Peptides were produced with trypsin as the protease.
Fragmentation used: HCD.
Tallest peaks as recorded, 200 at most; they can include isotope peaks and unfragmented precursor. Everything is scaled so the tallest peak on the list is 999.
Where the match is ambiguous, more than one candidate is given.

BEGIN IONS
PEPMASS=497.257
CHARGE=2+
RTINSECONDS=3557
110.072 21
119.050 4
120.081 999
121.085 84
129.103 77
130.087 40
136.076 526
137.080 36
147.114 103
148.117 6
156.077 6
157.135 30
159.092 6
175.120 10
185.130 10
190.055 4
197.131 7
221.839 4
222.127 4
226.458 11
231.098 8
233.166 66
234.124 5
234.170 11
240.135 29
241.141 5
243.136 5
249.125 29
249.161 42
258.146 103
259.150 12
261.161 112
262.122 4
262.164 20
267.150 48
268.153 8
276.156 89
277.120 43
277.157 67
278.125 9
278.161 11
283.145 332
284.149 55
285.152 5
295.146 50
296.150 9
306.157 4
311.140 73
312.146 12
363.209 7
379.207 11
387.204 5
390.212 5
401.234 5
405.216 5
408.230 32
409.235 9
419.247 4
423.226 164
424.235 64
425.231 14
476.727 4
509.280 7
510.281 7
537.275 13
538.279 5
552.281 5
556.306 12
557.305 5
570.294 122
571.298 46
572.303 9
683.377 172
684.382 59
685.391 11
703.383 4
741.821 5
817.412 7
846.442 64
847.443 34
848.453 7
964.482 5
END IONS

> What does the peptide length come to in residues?
The peptide is 7 residues long.

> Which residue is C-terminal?
Lysine [K].

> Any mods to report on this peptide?
No, nothing to report.

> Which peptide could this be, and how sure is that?
1. FYLFFEK, 0.99

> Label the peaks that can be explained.
120.081 = F immonium, 121.085 = F immonium+i, 129.103 = y1-H2O, 130.087 = y1-NH3, 136.076 = Y immonium, 137.080 = Y immonium+i, 147.114 = y1, 148.117 = y1+i, 233.166 = int. LF-CO, 234.170 = int. LF-CO+i, 249.125 = int. FE-CO, 249.161 = int. YL-CO, 258.146 = y2-H2O, 259.150 = y2-H2O+i, 261.161 = int. LF, 262.164 = int. LF+i, 267.150 = int. FF-CO, 268.153 = int. FF-CO+i, 276.156 = y2, 277.120 = int. FE, 277.157 = int. YL, 278.125 = int. FE+i, 278.161 = int. YL+i, 283.145 = a2, 284.149 = a2+i, 285.152 = a2+2i, 295.146 = int. FF, 296.150 = int. FF+i, 311.140 = b2, 312.146 = b2+i, 405.216 = y3-H2O, 408.230 = int. LFF, 409.235 = int. LFF+i, 423.226 = y3, 537.275 = int. LFFE, 538.279 = int. LFFE+i, 552.281 = y4-H2O, 570.294 = y4, 571.298 = int. YLFF, 572.303 = int. YLFF+i, 683.377 = y5, 684.382 = y5+i, 685.391 = y5+2i, 846.442 = y6, 847.443 = y6+i, 848.453 = y6+2i

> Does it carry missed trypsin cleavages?
There are none.

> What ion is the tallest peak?
For m/z 120.081, the assignment is F immonium: the immonium ion of phenylalanine.

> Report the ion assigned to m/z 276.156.
Ion: y2. m/z: 276.156. Corresponds to the last 2 residues (EK), charge 1+.